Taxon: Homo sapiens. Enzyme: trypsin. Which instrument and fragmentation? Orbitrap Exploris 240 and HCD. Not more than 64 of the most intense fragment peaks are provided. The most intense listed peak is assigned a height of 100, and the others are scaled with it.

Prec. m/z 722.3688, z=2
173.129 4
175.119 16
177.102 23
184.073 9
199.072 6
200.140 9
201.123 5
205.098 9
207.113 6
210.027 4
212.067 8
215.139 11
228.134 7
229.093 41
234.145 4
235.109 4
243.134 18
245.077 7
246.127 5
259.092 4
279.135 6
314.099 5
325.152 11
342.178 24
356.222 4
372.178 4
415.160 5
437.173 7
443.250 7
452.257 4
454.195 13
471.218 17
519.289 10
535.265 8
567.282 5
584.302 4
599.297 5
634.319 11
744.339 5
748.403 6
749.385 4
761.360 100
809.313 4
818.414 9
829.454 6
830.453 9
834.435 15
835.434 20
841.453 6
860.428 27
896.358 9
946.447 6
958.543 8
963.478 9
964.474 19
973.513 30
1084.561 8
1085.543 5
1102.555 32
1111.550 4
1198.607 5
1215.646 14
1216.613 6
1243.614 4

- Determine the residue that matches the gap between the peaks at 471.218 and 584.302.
  Difference 113.084, in line with leucine or isoleucine (L/I) (residue mass 113.084).

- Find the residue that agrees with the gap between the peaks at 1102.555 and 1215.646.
  A gap of 113.091 fits leucine or isoleucine (L/I), residue mass 113.084.

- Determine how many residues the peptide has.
  Number of residues: 12.

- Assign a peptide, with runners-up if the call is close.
  * NNLELVPESLC(cam)R, confident, 99%

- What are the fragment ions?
  173.129: internal-SL-CO, 175.119: y1, 200.140: internal-NL-CO, 201.123: internal-SL, 212.067: b2-NH3, 215.139: internal-LE-CO, 228.134: internal-NL, 229.093: b2, 243.134: internal-LE, 325.152: b3-NH3, 342.178: b3, 372.178: y6-H2O²⁺, 454.195: b4-NH3, 471.218: b4, 535.265: y4, 567.282: b5-NH3, 584.302: b5, 744.339: y6-NH3, 761.360: y6, 860.428: y7, 973.513: y8, 1102.555: y9, 1198.607: y10-NH3, 1215.646: y10

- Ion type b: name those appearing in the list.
  b2, b3, b4 and b5.

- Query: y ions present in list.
  y1, y4, y6, y7, y8, y9 and y10.

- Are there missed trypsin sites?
  It has none.

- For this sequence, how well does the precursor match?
  m/z (calc) = 722.3667; error = +3.0 ppm.